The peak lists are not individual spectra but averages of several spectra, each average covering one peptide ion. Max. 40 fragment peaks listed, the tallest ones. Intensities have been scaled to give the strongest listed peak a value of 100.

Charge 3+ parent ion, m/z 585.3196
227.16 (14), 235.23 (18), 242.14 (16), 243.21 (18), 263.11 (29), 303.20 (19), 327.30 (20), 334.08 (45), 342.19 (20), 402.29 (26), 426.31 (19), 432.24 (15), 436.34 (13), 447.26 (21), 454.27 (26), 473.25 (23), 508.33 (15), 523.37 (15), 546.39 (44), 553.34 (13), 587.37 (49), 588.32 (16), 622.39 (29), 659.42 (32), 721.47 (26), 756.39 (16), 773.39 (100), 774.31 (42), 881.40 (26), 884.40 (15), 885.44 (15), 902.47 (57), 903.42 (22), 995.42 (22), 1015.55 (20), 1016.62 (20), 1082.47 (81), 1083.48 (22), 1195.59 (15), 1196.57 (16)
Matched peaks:
303.20	y2 +QR
402.29	y3 +V
473.25	y4 +A
587.37	y5 +N
773.39	y7 +GE
902.47	y8 +E
1015.55	y9 +L
508.33	y9++
242.14	b3 +SGP
454.27	b5 +IV
553.34	b6 +V
756.39	y7-NH3
884.40	y8-H2O
436.34	b5-H2O
622.39	b7-H2O
721.47	b8-H2O
426.31	a5
588.32	y5 isotope
774.31	y7 isotope
903.42	y8 isotope
Suggested sequence: SGPIVVSVLEGENAVQR
Conf.: 0.99
Molecular formula: C75H128N22O26
Theoretical neutral mass: 1752.9370 Da
Organism: Escherichia coli

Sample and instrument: This one is from Escherichia coli. Peptides were fragmented with HCD. Fragment masses are of low resolution, good to about 0.5 m/z.